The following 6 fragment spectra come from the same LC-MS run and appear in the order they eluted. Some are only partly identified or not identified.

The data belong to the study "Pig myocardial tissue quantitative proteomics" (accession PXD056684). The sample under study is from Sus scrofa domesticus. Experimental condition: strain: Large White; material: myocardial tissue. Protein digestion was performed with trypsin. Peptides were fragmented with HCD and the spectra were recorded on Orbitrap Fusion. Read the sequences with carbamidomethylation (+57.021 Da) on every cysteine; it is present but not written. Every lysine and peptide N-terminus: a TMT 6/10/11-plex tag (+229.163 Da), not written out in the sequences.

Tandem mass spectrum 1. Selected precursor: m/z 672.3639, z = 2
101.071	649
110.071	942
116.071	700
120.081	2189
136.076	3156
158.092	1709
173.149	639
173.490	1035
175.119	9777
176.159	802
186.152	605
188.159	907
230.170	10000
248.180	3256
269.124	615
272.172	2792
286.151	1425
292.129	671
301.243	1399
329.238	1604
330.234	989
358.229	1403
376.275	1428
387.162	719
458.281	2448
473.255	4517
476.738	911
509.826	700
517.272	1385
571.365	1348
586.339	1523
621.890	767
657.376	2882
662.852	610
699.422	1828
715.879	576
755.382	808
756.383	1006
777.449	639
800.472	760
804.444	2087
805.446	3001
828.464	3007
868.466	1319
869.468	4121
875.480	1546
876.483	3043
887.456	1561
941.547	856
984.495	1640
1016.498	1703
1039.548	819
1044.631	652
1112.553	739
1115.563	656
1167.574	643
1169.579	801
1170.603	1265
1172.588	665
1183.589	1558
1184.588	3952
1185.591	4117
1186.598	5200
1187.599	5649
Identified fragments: no ion series assigned
First choice: unknown
Several fragments fit a peptide of similar m/z: VELQELNDR, 2+, precursor 672.87. Ions: 175.12 y1 | 458.28 b2 | 517.27 y4 | 571.37 b3 | 699.42 b4 | 828.46 b5 | 887.46 y7 | 941.55 b6 | 1016.50 y8

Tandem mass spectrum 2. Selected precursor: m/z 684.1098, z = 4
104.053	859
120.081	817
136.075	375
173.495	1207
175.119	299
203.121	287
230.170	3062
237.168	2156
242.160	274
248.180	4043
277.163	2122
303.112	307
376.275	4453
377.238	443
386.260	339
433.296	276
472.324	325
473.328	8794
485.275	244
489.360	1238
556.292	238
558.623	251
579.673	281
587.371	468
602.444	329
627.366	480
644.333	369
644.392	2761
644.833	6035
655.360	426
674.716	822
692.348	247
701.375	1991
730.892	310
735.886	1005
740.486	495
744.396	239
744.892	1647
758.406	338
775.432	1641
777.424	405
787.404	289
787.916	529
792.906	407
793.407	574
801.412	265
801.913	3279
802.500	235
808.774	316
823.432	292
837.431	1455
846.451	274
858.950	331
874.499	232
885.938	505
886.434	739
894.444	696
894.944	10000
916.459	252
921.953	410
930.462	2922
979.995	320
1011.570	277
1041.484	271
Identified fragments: no ion series assigned
First choice: unassigned

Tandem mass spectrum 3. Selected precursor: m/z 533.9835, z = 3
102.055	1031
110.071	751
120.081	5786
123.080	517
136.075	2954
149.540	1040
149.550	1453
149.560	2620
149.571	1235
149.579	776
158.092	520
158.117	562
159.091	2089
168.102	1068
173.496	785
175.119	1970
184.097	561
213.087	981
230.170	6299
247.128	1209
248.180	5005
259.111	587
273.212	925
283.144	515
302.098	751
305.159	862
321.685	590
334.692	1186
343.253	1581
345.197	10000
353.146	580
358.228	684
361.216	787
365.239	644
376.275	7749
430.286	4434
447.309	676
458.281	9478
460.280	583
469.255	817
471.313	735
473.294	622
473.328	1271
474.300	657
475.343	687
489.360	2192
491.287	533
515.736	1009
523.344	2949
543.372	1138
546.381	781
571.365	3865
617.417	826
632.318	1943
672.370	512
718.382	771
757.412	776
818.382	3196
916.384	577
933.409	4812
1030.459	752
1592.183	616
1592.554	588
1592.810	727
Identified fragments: no ion series assigned
First choice: unknown

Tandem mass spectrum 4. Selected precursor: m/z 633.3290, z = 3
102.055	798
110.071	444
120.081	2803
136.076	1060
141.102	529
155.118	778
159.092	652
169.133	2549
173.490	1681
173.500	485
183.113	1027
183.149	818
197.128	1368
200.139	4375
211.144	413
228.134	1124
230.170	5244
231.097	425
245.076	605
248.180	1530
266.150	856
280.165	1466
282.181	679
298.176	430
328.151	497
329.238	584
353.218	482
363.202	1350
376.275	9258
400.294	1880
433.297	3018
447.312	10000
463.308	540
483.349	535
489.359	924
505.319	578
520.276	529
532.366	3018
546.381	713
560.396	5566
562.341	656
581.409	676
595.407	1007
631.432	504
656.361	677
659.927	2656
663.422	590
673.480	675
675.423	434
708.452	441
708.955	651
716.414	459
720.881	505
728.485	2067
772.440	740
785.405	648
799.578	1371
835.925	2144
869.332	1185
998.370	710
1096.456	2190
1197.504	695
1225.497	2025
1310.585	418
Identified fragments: no ion series assigned
First choice: unidentified

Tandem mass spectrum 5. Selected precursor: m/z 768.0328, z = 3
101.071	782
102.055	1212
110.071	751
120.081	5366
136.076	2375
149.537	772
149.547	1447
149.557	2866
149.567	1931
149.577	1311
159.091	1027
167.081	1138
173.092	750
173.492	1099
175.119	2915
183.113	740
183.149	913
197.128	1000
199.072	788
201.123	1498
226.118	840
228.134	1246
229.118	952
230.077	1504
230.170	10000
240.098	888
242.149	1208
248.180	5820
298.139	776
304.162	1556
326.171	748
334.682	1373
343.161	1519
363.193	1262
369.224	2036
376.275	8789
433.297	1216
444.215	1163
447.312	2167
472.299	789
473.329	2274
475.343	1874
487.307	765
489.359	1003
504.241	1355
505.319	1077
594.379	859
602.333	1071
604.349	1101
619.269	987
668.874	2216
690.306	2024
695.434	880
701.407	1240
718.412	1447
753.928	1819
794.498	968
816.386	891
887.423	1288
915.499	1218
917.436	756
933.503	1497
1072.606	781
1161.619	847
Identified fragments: 102.06 immonium E | 120.08 immonium F | 136.08 immonium Y | 159.09 immonium W | 175.12 y1 | 230.17 whole tag | 444.22 y7++ | 816.39 y13++ | 887.42 b5
First choice: FMYTDWADRDNPETRR
Probability correct: 25%
Not ruled out: TGPEFEDDSEDEQFAK (5%)
Another sequence also explains some of the peaks.

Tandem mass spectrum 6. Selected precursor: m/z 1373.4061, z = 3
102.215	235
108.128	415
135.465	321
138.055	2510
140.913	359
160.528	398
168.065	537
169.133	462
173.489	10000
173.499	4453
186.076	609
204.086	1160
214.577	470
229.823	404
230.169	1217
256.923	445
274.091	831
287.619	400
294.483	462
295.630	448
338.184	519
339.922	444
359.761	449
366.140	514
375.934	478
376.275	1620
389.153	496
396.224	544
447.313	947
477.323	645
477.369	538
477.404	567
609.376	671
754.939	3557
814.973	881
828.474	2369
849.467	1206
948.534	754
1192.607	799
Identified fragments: no ion series assigned
First choice: unassigned